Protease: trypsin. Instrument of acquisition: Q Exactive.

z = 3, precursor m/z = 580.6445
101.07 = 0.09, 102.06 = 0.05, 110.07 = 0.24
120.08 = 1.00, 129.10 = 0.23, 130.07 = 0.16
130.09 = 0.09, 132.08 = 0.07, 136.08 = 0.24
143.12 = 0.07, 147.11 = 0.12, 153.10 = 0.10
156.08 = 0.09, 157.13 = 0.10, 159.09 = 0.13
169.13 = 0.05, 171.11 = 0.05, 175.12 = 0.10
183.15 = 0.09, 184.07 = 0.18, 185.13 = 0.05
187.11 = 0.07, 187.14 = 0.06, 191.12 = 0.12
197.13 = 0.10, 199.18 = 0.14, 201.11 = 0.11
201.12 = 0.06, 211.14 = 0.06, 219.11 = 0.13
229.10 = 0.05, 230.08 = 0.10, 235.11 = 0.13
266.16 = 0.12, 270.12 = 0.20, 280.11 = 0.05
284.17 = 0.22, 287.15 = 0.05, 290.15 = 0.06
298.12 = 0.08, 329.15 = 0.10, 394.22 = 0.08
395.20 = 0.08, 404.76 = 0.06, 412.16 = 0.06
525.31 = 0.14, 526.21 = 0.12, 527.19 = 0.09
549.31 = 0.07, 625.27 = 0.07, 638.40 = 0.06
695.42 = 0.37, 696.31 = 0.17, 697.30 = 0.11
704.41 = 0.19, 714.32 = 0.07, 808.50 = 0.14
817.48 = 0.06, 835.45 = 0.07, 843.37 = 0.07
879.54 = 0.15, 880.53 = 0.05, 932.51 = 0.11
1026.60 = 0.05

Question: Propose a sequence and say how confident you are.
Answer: QWNDVAFALGLLQHK - 0.99

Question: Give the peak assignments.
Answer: imm F (120.08), y6 (695.42), imm H (110.07), y1-H2O (129.10), y2 (284.17), b6-H2O (696.31), y8 (879.54), y7 (808.50), y4 (525.31), imm W (159.09), internal AF (219.11), y1 (147.11), internal AF-CO (191.12), b4-H2O (526.21), y2-H2O (266.16), b6-NH3 (697.30), internal NDV (329.15), internal ND (230.08), internal AL-CO (157.13), y1-NH3 (130.09), b4-NH3 (527.19), a1 (101.07), b2-NH3 (298.12), y3-NH3 (395.20), y3-H2O (394.22), b7-H2O (843.37), b6 (714.32), internal VA-CO (143.12), b5-H2O (625.27), y5 (638.40), b3-NH3 (412.16), y7^2 (404.76), internal AFA (290.15), y9 (1026.60), internal VA (171.11), a2 (287.15), internal AL (185.13)

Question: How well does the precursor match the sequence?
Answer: Compared with the calculated m/z (580.6458), the error amounts to -2.2 ppm.